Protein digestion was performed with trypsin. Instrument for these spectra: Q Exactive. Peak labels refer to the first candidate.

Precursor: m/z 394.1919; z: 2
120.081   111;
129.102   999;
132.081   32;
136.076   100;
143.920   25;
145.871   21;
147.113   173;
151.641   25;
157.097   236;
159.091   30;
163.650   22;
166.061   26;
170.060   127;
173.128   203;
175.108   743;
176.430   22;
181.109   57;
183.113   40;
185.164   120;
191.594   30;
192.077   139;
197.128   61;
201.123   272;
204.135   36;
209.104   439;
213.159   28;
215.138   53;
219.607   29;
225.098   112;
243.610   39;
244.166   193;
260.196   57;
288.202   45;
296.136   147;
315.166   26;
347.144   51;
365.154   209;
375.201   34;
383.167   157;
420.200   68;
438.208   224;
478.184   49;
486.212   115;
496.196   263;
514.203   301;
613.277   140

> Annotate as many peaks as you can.
y2 +GV (175.11); b2 +AH (209.10); b3 +S (296.14); b4 +S (383.17); b5 +M (514.20); b6 +V (613.28); y2-H2O (157.10); b4-H2O (365.15); b5-H2O (496.20); a2 (181.11); a5 (486.21)

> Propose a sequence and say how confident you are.
- AHSSMVGV (prob. 0.95)

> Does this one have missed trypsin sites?
No missed cleavages.

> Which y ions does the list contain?
y2.

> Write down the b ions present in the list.
b2, b3, b4, b5 and b6.